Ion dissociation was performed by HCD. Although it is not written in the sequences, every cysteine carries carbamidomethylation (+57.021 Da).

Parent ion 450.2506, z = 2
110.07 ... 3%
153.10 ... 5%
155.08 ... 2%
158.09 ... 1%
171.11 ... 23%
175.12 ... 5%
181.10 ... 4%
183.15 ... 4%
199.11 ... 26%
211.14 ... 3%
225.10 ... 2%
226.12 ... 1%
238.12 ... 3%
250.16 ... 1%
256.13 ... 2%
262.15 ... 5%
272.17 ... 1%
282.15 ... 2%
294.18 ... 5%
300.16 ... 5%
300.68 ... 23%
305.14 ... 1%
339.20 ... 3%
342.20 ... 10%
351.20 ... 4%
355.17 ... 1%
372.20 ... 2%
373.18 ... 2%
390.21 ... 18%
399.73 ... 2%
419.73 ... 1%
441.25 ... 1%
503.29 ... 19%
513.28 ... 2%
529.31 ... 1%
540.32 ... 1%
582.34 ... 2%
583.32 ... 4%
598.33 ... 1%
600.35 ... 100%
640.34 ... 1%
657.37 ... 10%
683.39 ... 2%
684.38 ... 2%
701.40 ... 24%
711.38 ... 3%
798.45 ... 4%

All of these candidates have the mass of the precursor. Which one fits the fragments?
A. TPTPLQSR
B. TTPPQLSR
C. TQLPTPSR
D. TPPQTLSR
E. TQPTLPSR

A fits best.

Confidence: very high, 99%
Identified fragments: 175.12 y1; 262.15 y2; 390.21 y3; 503.29 y4; 600.35 y5; 300.68 y5²⁺; 701.40 y6; 351.20 y6²⁺; 798.45 y7; 399.73 y7²⁺; 199.11 b2; 300.16 b3; 158.09 y1-NH3; 372.20 y3-H2O; 373.18 y3-NH3; 582.34 y5-H2O; 583.32 y5-NH3; 683.39 y6-H2O; 342.20 y6-H2O²⁺; 181.10 b2-H2O; 282.15 b3-H2O; 171.11 a2; 441.25 precursor-H2O²⁺; 183.15 internal-PL-CO; 211.14 internal-PL; 339.20 internal-PLQ